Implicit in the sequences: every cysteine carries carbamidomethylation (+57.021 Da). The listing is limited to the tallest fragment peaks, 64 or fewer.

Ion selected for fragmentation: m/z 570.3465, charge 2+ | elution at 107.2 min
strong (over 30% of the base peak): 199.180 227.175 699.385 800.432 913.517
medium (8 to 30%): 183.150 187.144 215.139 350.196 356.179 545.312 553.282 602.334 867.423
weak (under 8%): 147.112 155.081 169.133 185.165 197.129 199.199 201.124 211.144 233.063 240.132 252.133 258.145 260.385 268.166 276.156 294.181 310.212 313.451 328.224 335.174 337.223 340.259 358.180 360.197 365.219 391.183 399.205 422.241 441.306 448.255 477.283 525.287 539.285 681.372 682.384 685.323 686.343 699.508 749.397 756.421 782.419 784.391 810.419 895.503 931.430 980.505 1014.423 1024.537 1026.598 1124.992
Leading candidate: IILTPGPLGMK [near certain, 99%]
Molecular formula: C53H94N12O13S
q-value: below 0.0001
Measured neutral mass: 1138.678 Da
Residues whose order the peaks leave open: G9-M10
Identified fragments:
699.385: y7
199.180: a2
227.175: b2
913.517: y9
800.432: y8
215.139: internal-LT
602.334: y6
183.150: internal-PL-CO
545.312: y5
350.196: y7++
553.282: internal-PGPLGM
187.144: internal-LT-CO
422.241: internal-PGPLG
211.144: internal-PL
147.112: y1
895.503: y9-H2O
335.174: y3
340.259: b3
365.219: internal-PGPL
328.224: internal-ILT
252.133: internal-PGP
310.212: internal-ILT-H2O
268.166: internal-GPL
782.419: y8-H2O
155.081: internal-PG
441.306: b4
1026.598: y10
399.205: internal-PLGM
448.255: y4
197.129: internal-LT-H2O

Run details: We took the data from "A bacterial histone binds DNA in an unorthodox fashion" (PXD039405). The sample: organism: Bdellovibrio bacteriovorus; material: cells; extract: whole cell extract; method: Q Exactive, HCD, 120 min gradient. Peptides were generated by digestion with trypsin. Which fragmentation method? HCD.